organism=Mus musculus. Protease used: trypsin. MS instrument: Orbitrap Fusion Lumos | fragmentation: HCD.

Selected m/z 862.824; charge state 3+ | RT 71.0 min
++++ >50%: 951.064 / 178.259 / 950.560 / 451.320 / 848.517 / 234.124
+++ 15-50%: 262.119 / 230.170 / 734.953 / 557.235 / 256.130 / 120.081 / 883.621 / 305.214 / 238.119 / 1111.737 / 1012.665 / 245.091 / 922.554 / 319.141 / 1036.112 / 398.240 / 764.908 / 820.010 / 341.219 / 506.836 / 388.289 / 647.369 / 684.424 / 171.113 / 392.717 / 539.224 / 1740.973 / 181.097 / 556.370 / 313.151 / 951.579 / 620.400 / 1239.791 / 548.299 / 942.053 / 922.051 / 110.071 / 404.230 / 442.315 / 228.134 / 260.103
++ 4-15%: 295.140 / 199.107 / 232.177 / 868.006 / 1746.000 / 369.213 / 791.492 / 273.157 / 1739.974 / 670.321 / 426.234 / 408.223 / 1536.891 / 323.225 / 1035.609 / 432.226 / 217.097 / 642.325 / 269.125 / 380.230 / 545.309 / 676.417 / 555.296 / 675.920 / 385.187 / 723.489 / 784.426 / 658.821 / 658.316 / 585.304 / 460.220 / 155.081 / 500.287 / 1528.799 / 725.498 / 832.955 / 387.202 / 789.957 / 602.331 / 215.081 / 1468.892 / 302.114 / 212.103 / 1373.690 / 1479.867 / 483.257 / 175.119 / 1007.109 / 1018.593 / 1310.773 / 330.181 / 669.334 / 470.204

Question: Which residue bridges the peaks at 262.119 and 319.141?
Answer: The spacing of 57.022 matches glycine (G), whose residue mass is 57.021.

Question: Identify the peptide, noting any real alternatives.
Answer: NFGPTGIGFGGLTQQVEK(+304.21)K(+304.21) - 0.99

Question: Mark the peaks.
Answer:
- imm. F, 120.08
- internal GP, 155.08
- internal GI, 171.11
- internal PT-18, 181.10
- internal PT, 199.11
- internal QV, 228.13
- a2, 234.12
- internal GPT-18, 238.12
- b2-17, 245.09
- internal GPT, 256.13
- b2, 262.12
- b3-17, 302.11
- whole tag, 305.21
- internal GPTG, 313.15
- b3, 319.14
- internal PTGI, 369.21
- internal PTGIG, 426.23
- y2^2, 442.32
- y1, 451.32
- y3^2, 506.84
- y4^2, 556.37
- b6-17, 557.24
- y5^2, 620.40
- b7-18, 669.33
- b7-17, 670.32
- y6-17^2, 675.92
- y6-17^2 isotope, 676.42
- y6^2, 684.42
- y7^2, 734.95
- y8^2, 791.49
- y9^2, 820.01
- y10^2, 848.52
- y2, 883.62
- y11^2, 922.05
- y11^2 isotope, 922.55
- y12-17^2, 942.05
- y12^2, 950.56
- y12^2 isotope, 951.06
- y13^2, 1007.11
- y3, 1012.67
- y14^2, 1035.61
- y14^2 isotope, 1036.11
- y4, 1111.74
- y5, 1239.79
- y7, 1468.89

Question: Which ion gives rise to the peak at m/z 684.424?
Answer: Peak m/z 684.424 -> y6^2: the last 6 residues (QQVEKK), charge 2+.

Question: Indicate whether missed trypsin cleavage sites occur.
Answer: The missed-cleavage count is 1, with no cut after K18.